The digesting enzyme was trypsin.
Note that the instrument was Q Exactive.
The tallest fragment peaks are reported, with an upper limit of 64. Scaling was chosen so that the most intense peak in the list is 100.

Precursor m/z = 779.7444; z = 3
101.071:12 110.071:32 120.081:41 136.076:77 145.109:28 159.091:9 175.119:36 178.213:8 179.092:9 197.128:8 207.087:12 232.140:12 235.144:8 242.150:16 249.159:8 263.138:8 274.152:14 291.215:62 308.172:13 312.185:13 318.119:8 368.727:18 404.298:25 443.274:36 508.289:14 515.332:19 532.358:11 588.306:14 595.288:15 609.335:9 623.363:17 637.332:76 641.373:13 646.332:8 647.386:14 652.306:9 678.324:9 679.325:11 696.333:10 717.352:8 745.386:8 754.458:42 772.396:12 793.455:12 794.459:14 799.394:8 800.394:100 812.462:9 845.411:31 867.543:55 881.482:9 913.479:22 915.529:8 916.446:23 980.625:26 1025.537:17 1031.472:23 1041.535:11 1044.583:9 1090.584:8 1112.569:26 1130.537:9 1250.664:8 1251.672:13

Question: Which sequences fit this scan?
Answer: (itraq4)-YSLEYIQALSGSSFDQIK(itraq4) (99%)

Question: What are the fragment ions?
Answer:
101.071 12 Q immonium
110.071 32 none
120.081 41 F immonium
136.076 77 Y immonium
145.109 28 intact tag
159.091 9 none
175.119 36 none
178.213 8 none
179.092 9 none
197.128 8 none
207.087 12 none
232.140 12 none
235.144 8 none
242.150 16 internal-IQ
249.159 8 none
263.138 8 none
274.152 14 none
291.215 62 y_1
308.172 13 b_1
312.185 13 none
318.119 8 none
368.727 18 none
404.298 25 y_2
443.274 36 none
508.289 14 b_3
515.332 19 y_3-NH3
532.358 11 y_3
588.306 14 none
595.288 15 none
609.335 9 a_4
623.363 17 none
637.332 76 b_4
641.373 13 none
646.332 8 none
647.386 14 y_4
652.306 9 none
678.324 9 none
679.325 11 none
696.333 10 none
717.352 8 none
745.386 8 none
754.458 42 none
772.396 12 a_5
793.455 12 none
794.459 14 y_5
799.394 8 none
800.394 100 b_5
812.462 9 none
845.411 31 none
867.543 55 none
881.482 9 y_6
913.479 22 b_6
915.529 8 none
916.446 23 none
980.625 26 none
1025.537 17 y_8
1031.472 23 none
1041.535 11 b_7
1044.583 9 none
1090.584 8 none
1112.569 26 b_8
1130.537 9 none
1250.664 8 none
1251.672 13 none

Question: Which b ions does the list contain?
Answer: b1, b3, b4, b5, b6, b7 and b8.

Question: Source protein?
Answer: Uroporphyrinogen-III synthase (Uros, P51163), residues 203 to 220.